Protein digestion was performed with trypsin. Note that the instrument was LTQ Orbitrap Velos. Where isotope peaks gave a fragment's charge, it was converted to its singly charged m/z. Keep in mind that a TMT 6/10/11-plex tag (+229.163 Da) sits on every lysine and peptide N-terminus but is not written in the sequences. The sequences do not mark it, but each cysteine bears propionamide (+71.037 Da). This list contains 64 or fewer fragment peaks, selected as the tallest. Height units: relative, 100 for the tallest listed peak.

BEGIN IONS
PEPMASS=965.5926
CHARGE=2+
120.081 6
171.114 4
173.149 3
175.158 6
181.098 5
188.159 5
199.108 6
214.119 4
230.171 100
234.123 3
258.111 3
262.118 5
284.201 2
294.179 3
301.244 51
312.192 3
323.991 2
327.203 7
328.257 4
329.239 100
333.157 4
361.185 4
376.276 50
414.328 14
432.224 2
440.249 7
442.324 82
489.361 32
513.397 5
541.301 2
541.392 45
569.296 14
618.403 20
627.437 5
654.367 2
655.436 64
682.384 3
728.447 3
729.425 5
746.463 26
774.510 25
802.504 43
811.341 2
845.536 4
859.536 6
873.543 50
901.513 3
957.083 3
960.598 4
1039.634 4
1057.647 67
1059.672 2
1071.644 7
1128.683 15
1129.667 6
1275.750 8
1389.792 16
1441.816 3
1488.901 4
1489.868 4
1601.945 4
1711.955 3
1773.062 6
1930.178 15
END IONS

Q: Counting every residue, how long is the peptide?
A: 13 residues.

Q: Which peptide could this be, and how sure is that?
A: VIVNFAPTIQEIK (confidence 0.99)

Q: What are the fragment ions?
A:
- y1, 376.276
- y2, 489.361
- y3, 618.403
- y4, 746.463
- y6, 960.598
- y7, 1057.647
- y8, 1128.683
- y9, 1275.750
- y10, 1389.792
- y12, 1601.945
- b1, 329.239
- b2, 442.324
- b3, 541.392
- b4, 655.436
- b5, 802.504
- b6, 873.543
- b8, 1071.644
- b11, 1441.816
- y4-18, 728.447
- y7-18, 1039.634
- a1, 301.244
- a2, 414.328
- a3, 513.397
- a4, 627.437
- a5, 774.510
- precursor-17^2, 957.083
- precursor, 1930.178
- int PT-28, 171.114
- int PT-18, 181.098
- int PT, 199.108
- int VN, 214.119
- int NF-28, 234.123
- int QE, 258.111
- int NF, 262.118
- int PTI-18, 294.179
- int PTI, 312.192
- int IVN, 327.203
- int NFA, 333.157
- int VNF, 361.185
- int VNFA, 432.224
- int PTIQ, 440.249
- int PTIQE, 569.296
- immonium F, 120.081
- intact tag, 230.171